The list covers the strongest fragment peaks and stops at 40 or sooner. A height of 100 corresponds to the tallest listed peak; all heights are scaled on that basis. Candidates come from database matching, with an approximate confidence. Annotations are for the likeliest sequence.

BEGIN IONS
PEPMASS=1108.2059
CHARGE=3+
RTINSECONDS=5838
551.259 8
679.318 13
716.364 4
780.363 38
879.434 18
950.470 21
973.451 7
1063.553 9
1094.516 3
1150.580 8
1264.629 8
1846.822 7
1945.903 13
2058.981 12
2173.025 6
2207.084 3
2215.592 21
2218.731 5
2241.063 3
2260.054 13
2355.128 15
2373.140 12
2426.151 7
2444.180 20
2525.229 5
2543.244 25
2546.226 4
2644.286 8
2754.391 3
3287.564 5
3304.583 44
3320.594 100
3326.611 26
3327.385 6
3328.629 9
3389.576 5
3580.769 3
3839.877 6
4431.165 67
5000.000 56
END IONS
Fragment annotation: y4+ = 551.259 | y5+ = 679.318 | y6+ = 780.363 | y7+ = 879.434 | y8+ = 950.470 | y9+ = 1063.553 | y10+ = 1150.580 | y11+ = 1264.629 | b6+ = 716.364 | b16+ = 1846.822 | b17+ = 1945.903 | b17++ = 973.451 | b18+ = 2058.981 | b19+ = 2173.025 | b20+ = 2260.054 | b21+ = 2373.140 | b22+ = 2444.180 | b23+ = 2543.244 | b24+ = 2644.286 | b21-H2O+ = 2355.128 | b22-H2O+ = 2426.151 | b23-H2O+ = 2525.229
Candidate sequences:
1) EKMDVIDLEEDTIDAEVLNSLAVTQDNFR (prob. 0.90)
Mods: none; Elemental formula: C141H228N36O54S; Calculated mass: 3321.5922 Da; Precursor mass error: +1.1 ppm; Intensity explained: 43%; Cleavages seen: 11 of 28

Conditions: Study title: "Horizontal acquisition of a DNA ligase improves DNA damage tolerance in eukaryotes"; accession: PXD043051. The sample was prepared from Adineta vaga. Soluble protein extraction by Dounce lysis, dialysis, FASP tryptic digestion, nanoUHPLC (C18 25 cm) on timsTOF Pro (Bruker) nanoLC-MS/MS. Sample conditions: material: whole animal soluble protein extract. Proteins were cut into peptides with trypsin. Instrument for these spectra: timsTOF Pro.